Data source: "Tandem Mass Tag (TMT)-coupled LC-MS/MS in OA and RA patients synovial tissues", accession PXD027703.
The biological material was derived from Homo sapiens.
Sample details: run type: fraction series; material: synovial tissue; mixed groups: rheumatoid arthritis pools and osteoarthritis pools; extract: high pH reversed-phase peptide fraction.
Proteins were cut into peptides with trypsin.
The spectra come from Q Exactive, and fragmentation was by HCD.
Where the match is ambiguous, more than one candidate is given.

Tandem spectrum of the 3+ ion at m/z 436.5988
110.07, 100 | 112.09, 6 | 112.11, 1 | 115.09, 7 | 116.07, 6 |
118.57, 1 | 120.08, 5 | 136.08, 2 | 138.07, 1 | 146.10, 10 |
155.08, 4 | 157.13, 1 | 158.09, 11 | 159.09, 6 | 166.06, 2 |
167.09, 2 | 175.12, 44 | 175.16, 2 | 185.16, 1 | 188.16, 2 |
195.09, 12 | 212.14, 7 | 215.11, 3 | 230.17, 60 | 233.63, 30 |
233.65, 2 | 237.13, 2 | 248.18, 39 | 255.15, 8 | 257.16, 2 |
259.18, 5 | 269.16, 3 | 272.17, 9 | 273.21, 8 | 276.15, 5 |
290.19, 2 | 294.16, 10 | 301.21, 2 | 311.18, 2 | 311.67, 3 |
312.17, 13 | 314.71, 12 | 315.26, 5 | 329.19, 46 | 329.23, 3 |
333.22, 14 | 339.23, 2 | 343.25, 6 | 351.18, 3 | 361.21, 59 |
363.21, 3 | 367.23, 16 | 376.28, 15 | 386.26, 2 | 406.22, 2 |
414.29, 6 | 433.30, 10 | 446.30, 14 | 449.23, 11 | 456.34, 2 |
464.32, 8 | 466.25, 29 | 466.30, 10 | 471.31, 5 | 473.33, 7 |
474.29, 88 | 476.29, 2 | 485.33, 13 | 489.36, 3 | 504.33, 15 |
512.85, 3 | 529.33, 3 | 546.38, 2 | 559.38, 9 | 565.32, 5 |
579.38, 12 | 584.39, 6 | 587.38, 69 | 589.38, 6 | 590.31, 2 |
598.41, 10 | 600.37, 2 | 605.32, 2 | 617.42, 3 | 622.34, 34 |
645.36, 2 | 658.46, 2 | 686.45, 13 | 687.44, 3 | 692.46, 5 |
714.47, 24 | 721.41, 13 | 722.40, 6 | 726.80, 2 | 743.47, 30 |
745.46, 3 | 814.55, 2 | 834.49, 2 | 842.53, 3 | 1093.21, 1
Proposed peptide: (tmt)-MLLVGVHGPR
Estimated confidence: almost certain, 99%
Calculated monoisotopic mass: 1306.7747 Da
Mass error: -0.1 ppm
Explained intensity: 65%
Bonds covered: 9 of 9
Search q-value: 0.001
Source protein: Filamin-A (FLNA, P21333)
Protein positions: 2589-2598
Species: Homo sapiens
Cleavage: one end was not made by the enzyme
Stretches of unproven order: none
Annotated peaks: 175.12 is y1, 272.17 is y2, 329.19 is y3, 233.63 is y4 2+, 565.32 is y5, 622.34 is y6, 311.67 is y6 2+, 721.41 is y7, 834.49 is y8, 361.21 is b1, 474.29 is b2, 587.38 is b3, 686.45 is b4, 743.47 is b5, 158.09 is y1-NH3, 255.15 is y2-NH3, 311.18 is y3-H2O, 312.17 is y3-NH3, 449.23 is y4-NH3, 605.32 is y6-NH3, 333.22 is a1, 446.30 is a2, 559.38 is a3, 155.08 is internal-GP, 167.09 is internal-HG-CO, 195.09 is internal-HG, 237.13 is internal-VH, 294.16 is internal-GVH, 351.18 is internal-GVHG, 110.07 is immonium H, 112.09 is immonium R-NH3, 230.17 is intact tag